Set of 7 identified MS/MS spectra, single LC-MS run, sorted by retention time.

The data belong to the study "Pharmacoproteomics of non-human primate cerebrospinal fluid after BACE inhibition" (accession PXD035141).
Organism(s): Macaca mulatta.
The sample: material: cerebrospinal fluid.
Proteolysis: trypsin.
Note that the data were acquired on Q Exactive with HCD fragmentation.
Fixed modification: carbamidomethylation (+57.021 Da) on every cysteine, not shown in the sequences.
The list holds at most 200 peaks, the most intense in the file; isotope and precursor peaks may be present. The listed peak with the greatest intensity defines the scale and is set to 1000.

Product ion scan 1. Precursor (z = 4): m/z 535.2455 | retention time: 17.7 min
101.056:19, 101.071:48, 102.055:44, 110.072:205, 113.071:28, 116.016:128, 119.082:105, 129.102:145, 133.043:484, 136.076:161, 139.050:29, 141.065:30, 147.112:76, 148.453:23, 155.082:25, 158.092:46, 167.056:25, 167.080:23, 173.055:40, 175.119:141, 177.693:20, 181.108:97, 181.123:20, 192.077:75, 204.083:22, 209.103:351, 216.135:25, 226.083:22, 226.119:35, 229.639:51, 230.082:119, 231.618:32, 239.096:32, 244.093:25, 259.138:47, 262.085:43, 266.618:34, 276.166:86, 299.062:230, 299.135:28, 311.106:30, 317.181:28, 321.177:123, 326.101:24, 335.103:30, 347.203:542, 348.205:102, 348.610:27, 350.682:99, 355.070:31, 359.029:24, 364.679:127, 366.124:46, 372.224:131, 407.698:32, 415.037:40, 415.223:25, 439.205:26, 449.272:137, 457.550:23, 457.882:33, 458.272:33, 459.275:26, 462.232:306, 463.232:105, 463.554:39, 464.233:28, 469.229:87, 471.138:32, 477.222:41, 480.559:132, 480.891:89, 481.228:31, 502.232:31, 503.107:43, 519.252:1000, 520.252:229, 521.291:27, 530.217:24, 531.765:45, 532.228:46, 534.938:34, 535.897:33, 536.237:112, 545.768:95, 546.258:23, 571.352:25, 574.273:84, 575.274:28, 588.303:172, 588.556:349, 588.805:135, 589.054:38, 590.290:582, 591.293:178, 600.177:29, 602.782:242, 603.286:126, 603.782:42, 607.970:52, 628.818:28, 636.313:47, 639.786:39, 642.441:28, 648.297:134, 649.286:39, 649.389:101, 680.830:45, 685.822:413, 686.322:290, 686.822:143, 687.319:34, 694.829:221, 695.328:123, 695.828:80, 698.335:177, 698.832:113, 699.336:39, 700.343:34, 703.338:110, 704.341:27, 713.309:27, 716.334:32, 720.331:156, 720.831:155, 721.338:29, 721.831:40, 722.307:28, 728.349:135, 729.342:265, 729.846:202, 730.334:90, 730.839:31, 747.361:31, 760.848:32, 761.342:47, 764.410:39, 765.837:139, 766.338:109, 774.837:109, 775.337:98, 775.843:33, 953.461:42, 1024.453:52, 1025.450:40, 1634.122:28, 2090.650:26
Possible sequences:
* TCNRPVPQHGGPSCAGDATR 99%
Fragment matches: 101.071: imm(Q), 110.072: imm(H), 133.043: imm(C(cam)), 155.082: int. GP, 158.092: y1-NH3, 173.055: int. GD, 175.119: y1, 226.119: int. PQ, 231.618: y4²⁺, 244.093: int. AGD, 259.138: y2-NH3, 262.085: b2, 266.618: b4²⁺, 276.166: y2, 299.135: int. GGPS, 347.203: y3, 348.205: y3 M+1, 364.679: b6²⁺, 462.232: y4, 463.232: y4 M+1, 463.554: b13³⁺, 464.233: y4 M+2, 477.222: int. PQHGG, 519.252: y5, 520.252: y5 M+1, 532.228: b4, 545.768: b9²⁺, 574.273: b10²⁺, 590.290: y6, 591.293: y6 M+1, 602.782: b11²⁺, 603.286: b11²⁺ M+1, 685.822: b13-H2O²⁺, 686.322: b13-H2O²⁺ M+1, 686.822: b13-H2O²⁺ M+2, 687.319: b13-H2O²⁺ M+3, 694.829: b13²⁺, 695.328: b13²⁺ M+1, 695.828: b13²⁺ M+2, 728.349: b6, 765.837: b14-H2O²⁺, 766.338: b14-H2O²⁺ M+1, 774.837: b14²⁺, 775.337: b14²⁺ M+1, 775.843: b14²⁺ M+2, 953.461: b8

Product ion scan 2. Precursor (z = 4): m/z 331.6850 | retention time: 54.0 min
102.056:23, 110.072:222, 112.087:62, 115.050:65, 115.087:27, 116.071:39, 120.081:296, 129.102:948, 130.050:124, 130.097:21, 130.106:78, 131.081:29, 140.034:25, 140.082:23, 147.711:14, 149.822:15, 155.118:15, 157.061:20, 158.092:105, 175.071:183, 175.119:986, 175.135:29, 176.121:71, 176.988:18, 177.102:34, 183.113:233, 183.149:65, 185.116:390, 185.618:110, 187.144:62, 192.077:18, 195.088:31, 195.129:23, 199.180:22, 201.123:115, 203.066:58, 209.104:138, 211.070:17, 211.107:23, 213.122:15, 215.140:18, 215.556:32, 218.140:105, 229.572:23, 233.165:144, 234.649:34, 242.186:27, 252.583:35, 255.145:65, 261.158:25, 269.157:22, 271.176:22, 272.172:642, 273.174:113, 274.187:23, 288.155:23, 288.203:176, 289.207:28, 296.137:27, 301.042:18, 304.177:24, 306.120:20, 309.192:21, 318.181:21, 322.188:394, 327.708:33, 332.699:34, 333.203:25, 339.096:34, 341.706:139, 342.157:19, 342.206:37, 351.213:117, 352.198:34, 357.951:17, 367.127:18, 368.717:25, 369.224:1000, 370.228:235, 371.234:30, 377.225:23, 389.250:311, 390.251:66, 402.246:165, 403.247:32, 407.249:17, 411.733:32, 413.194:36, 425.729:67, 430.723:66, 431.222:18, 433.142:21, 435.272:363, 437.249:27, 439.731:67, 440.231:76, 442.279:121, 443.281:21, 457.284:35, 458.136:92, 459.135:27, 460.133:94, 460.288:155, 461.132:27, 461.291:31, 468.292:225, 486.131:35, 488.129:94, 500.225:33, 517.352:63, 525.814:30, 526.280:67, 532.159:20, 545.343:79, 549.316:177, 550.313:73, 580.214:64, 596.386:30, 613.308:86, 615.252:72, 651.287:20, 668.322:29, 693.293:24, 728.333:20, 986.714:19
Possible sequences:
* DSAHGFLKVPPR 99%
Fragment matches: 110.072: imm(H), 112.087: imm(R-NH3), 120.081: imm(F), 158.092: y1-NH3, 175.071: a2, 175.119: y1, 176.121: y1 M+1, 185.116: y3²⁺, 185.618: y3²⁺ M+1, 195.088: int. HG, 203.066: b2, 209.104: int. AH, 233.165: int. FL-CO, 234.649: y4²⁺, 242.186: int. LK, 255.145: y2-NH3, 261.158: int. FL, 272.172: y2, 273.174: y2 M+1, 296.137: int. SAH, 318.181: int. GFL, 342.157: int. HGF, 351.213: y3-H2O, 352.198: y3-NH3, 369.224: y3, 370.228: y3 M+1, 371.234: y3 M+2, 413.194: int. AHGF, 457.284: y8²⁺, 468.292: y4, 525.814: y9²⁺, 596.386: y5, 615.252: b6, 728.333: b7

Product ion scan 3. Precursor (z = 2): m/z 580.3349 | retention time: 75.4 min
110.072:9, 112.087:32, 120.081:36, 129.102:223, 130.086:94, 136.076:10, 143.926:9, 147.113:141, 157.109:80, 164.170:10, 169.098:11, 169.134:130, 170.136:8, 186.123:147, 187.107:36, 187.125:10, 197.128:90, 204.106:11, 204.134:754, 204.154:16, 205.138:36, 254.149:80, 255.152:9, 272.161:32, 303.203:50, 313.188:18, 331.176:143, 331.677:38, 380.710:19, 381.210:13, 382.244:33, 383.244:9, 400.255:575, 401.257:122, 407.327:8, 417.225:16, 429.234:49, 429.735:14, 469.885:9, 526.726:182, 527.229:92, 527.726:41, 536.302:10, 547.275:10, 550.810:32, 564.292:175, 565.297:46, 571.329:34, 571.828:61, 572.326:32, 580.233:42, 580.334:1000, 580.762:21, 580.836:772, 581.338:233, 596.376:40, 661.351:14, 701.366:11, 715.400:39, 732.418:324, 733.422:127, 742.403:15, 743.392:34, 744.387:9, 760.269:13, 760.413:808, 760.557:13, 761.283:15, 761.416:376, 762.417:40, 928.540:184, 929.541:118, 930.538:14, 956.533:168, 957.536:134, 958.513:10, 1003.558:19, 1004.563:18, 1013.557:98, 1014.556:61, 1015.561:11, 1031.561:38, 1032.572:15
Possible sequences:
* RPYFPVPVGK 99%
Fragment matches: 112.087: imm(R-NH3), 120.081: imm(F), 129.102: y1-H2O, 130.086: y1-NH3, 136.076: imm(Y), 147.113: y1, 169.134: int. PV-CO, 170.136: int. PV-CO M+1, 186.123: y2-H2O, 187.107: y2-NH3, 187.125: y2-H2O M+1, 197.128: int. PV, 204.134: y2, 205.138: y2 M+1, 254.149: int. PVG, 255.152: int. PVG M+1, 303.203: y3, 331.176: b5²⁺, 331.677: b5²⁺ M+1, 380.710: b6²⁺, 381.210: b6²⁺ M+1, 382.244: y4-H2O, 383.244: y4-H2O M+1, 400.255: y4, 401.257: y4 M+1, 417.225: b3, 429.234: b7²⁺, 429.735: b7²⁺ M+1, 564.292: b4, 565.297: b4 M+1, 571.329: precursor-H2O²⁺, 580.334: precursor²⁺, 580.836: precursor²⁺ M+1, 581.338: precursor²⁺ M+2, 596.376: y6, 661.351: b5, 701.366: int. PYFPVP, 732.418: a6, 733.422: a6 M+1, 742.403: b6-H2O, 743.392: b6-NH3, 760.413: b6, 761.416: b6 M+1, 762.417: b6 M+2, 928.540: a8, 929.541: a8 M+1, 930.538: a8 M+2, 956.533: b8, 957.536: b8 M+1, 1003.558: y9, 1004.563: y9 M+1, 1013.557: b9, 1014.556: b9 M+1, 1015.561: b9 M+2

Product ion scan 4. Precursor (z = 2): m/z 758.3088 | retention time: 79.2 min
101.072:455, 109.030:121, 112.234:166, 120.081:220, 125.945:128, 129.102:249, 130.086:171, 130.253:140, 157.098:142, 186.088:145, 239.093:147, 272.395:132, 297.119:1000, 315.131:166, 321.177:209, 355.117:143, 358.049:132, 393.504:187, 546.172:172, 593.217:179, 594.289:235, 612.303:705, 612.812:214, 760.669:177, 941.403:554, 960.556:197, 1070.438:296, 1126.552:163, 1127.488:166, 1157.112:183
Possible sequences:
* EGQMESMEAAMSSK 90%
Fragment matches: 101.072: imm(Q), 129.102: y1-H2O, 130.086: y1-NH3, 297.119: b3-H2O, 315.131: b3, 321.177: y3, 594.289: y6, 941.403: y9, 1070.438: y10

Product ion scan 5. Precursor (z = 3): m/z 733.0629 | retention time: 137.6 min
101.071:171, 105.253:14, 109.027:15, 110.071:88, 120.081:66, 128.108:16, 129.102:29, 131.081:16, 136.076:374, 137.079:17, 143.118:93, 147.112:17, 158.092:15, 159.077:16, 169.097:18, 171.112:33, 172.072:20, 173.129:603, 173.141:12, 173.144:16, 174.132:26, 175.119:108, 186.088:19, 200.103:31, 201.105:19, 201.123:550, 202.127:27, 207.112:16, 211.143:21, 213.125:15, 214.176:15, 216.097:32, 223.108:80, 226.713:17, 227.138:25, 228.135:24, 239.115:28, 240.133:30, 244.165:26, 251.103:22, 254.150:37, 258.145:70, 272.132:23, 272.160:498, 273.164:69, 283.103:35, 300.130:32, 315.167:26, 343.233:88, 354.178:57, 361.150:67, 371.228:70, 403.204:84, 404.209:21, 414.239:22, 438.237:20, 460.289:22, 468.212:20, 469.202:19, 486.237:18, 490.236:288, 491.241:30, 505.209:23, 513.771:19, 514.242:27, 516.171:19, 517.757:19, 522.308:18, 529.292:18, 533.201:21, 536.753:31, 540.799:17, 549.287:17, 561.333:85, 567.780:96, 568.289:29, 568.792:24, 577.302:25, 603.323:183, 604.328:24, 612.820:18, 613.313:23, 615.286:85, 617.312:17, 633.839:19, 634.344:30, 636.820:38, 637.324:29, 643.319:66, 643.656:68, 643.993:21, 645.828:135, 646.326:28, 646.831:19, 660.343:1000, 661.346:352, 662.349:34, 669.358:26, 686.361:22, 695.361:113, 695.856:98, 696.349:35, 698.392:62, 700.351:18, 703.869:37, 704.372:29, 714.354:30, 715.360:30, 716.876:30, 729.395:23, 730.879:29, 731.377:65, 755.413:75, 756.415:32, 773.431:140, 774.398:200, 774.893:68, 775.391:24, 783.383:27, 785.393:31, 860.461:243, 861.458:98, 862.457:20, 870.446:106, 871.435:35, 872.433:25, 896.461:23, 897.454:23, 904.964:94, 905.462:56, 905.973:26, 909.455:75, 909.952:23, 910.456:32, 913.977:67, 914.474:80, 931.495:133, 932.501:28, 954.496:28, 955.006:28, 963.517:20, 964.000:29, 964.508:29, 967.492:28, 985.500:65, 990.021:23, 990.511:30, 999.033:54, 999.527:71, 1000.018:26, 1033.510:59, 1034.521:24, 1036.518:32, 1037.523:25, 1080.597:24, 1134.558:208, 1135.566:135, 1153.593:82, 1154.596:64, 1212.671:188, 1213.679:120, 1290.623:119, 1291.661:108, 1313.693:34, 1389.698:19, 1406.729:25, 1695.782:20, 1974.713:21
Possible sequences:
* SLAVGTFAHTPALASLGLSNNR 99%
Fragment matches: 110.071: imm(H), 120.081: imm(F), 131.081: int. GT-CO, 143.118: int. AV-CO, 158.092: y1-NH3, 159.077: int. GT, 169.097: int. PA, 171.112: int. AV, 173.129: a2, 174.132: a2 M+1, 175.119: y1, 201.123: b2, 202.127: b2 M+1, 228.135: int. AVG, 239.115: int. HT, 240.133: int. VGT-H2O, 244.165: a3, 254.150: b3-H2O, 258.145: int. VGT, 272.132: y2-NH3, 272.160: b3, 273.164: b3 M+1, 315.167: int. LSN, 343.233: a4, 371.228: b4, 403.204: y3, 404.209: y3 M+1, 490.236: y4, 491.241: y4 M+1, 529.292: b6, 568.289: b12-H2O²⁺, 568.792: b12-H2O²⁺ M+1, 577.302: b12²⁺, 603.323: y5, 604.328: y5 M+1, 633.839: b13²⁺, 634.344: b13²⁺ M+1, 643.319: y6-NH3, 660.343: y6, 661.346: y6 M+1, 662.349: y6 M+2, 669.358: b14²⁺, 703.869: b15-H2O²⁺, 704.372: b15-H2O²⁺ M+1, 716.876: y14-H2O²⁺, 729.395: b8-H2O, 755.413: y7-H2O, 756.415: y7-H2O M+1, 773.431: y7, 860.461: y8, 861.458: y8 M+1, 862.457: y8 M+2, 904.964: y18-H2O²⁺, 905.462: y18-H2O²⁺ M+1, 913.977: y18²⁺, 914.474: y18²⁺ M+1, 931.495: y9, 932.501: y9 M+1, 954.496: y19-H2O²⁺, 955.006: y19-H2O²⁺ M+1, 963.517: y19²⁺, 967.492: b10-H2O, 985.500: b10, 990.021: y20-H2O²⁺, 990.511: y20-NH3²⁺, 999.033: y20²⁺, 999.527: y20²⁺ M+1, 1153.593: b12, 1154.596: b12 M+1, 1212.671: y12, 1213.679: y12 M+1, 1406.729: b15-H2O

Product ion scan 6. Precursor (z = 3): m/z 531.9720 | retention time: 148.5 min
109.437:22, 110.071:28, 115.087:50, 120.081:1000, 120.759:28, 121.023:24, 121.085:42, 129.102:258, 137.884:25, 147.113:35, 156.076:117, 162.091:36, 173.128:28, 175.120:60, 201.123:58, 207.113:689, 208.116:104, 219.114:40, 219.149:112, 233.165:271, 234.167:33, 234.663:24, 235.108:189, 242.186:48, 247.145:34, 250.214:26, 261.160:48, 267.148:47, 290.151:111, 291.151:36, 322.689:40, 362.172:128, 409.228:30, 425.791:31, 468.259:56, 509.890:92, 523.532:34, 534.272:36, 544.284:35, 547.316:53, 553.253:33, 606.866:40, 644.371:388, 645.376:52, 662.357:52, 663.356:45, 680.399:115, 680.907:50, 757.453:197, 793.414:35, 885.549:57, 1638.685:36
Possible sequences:
* SFFVDLKLPSSVVR 99%
Fragment matches: 120.081: imm(F), 121.085: imm(F) M+1, 175.120: y1, 207.113: a2, 208.116: a2 M+1, 219.149: int. FV-CO, 235.108: b2, 242.186: int. LK, 247.145: int. FV, 322.689: y6²⁺, 362.172: int. FVD, 547.316: y5, 606.866: y11²⁺, 644.371: y6, 645.376: y6 M+1, 680.399: y12²⁺, 757.453: y7, 885.549: y8

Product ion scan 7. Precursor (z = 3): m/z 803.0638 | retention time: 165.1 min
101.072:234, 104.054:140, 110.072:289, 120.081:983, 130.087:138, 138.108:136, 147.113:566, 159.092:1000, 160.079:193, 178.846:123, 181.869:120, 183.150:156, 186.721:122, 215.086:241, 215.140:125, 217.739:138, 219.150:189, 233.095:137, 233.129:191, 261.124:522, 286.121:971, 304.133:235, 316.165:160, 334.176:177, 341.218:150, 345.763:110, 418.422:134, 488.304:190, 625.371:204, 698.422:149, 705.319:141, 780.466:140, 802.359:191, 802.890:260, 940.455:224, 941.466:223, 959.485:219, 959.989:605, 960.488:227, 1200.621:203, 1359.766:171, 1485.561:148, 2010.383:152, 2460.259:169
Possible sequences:
* MTAWPYLTQDGSGNFLHIEVK 90%
Fragment matches: 101.072: imm(Q), 104.054: imm(M), 110.072: imm(H), 120.081: imm(F), 130.087: y1-NH3, 147.113: y1, 159.092: imm(W), 215.086: b2-H2O, 215.140: int. LT, 233.095: b2, 233.129: int. PY-CO, 261.124: int. PY, 286.121: b3-H2O, 304.133: b3, 488.304: y4, 625.371: y5, 959.485: y17²⁺, 1200.621: y11